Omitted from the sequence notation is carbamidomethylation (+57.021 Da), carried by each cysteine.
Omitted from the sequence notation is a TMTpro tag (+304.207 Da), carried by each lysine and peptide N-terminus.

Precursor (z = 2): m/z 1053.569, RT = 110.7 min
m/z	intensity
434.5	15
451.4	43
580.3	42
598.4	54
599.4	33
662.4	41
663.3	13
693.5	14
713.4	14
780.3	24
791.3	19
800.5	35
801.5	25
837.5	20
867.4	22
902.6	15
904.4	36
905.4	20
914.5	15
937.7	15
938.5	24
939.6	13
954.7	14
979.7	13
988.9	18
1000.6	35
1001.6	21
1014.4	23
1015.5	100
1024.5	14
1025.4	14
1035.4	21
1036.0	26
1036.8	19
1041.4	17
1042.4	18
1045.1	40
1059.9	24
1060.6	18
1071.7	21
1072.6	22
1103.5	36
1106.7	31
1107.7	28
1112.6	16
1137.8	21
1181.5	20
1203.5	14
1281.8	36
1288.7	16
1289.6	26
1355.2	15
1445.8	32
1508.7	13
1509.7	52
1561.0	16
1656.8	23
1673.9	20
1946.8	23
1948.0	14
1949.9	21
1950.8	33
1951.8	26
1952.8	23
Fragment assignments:
451.4	y1 +K
598.4	y2 +F
713.4	y3 +D
800.5	y4 +S
1000.6	y6 +SL
1071.7	y7 +A
662.4	b3 +ELD
904.4	b5 +EL
1106.7	b7 +MA
1508.7	b11
1288.7	b9-H2O
434.5	b1 or y1-NH3
663.3	b3 isotope
905.4	b5 isotope
1001.6	y6 isotope
Sequences that fit:
  ELDELMASLSDFK, very high
Mods: only the fixed ones | Molecular formula: C81[13C]14H154N16[15N]4O30S | Monoisotopic mass: 2105.1212 Da | Bond coverage: 8 of 12 | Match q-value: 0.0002 | Organism: Homo sapiens | Neutral mass: 2105.123 Da | Residues whose order the peaks leave open: E1-D3, E4-L5, S8-L9

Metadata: Sample source (organism): Homo sapiens. Sample details: material: cultured cells; health: pancreatic ductal adenocarcinoma (KRAS mutant); extract: total peptides (global proteome); multiplexed conditions: SCH772984 1 uM vs vehicle (DMSO), 1 h and 24 h; fraction: 8. The protease used was trypsin. MS instrument: Orbitrap Fusion Lumos | fragmentation: CID. The fragment scans are low resolution (about ±0.5 m/z).